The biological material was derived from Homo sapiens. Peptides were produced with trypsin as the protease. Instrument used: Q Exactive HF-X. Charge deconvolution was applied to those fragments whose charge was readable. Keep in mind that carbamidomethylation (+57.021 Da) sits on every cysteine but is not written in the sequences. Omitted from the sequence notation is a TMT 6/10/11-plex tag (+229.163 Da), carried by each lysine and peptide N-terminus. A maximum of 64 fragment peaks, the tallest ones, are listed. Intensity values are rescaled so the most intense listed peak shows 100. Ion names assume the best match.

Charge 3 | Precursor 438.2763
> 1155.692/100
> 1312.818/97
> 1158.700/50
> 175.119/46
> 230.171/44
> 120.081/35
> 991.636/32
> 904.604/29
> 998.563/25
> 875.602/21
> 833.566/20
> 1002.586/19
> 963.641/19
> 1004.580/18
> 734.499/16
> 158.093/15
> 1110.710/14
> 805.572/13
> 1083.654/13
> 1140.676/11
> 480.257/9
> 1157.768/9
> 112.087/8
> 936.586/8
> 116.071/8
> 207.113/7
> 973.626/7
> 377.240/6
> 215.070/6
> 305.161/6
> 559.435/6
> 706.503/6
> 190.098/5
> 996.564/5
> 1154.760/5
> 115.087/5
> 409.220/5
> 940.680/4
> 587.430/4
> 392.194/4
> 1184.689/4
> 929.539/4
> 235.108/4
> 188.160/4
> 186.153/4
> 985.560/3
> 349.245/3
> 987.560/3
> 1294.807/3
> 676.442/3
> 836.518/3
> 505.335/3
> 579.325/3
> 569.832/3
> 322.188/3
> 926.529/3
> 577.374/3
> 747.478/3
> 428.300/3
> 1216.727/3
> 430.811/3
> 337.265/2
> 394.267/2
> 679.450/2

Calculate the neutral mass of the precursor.
1311.807 Da, the result of (m/z minus 1.00728) times 3.

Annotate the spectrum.
- y1 +R, 175.119
- y2 +F, 322.188
- y3 +S, 409.220
- y4 +A, 480.257
- y5 +V, 579.325
- y6 +K, 936.586
- b1 +F, 377.240
- b2 +K, 734.499
- b3 +V, 833.566
- b4 +A, 904.604
- b5 +S, 991.636
- y1-NH3, 158.093
- y2-NH3, 305.161
- y3-NH3, 392.194
- b5-H2O, 973.626
- a1, 349.245
- a2, 706.503
- a3, 805.572
- a5, 963.641
- parent, 1312.818
- immonium R-NH3, 112.087
- immonium F, 120.081
- tag ion, 230.171

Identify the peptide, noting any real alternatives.
FKVASFR, probability 0.99

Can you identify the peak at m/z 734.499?
Identity of m/z 734.499: b2 - the first 2 residues (FK), charge 1+.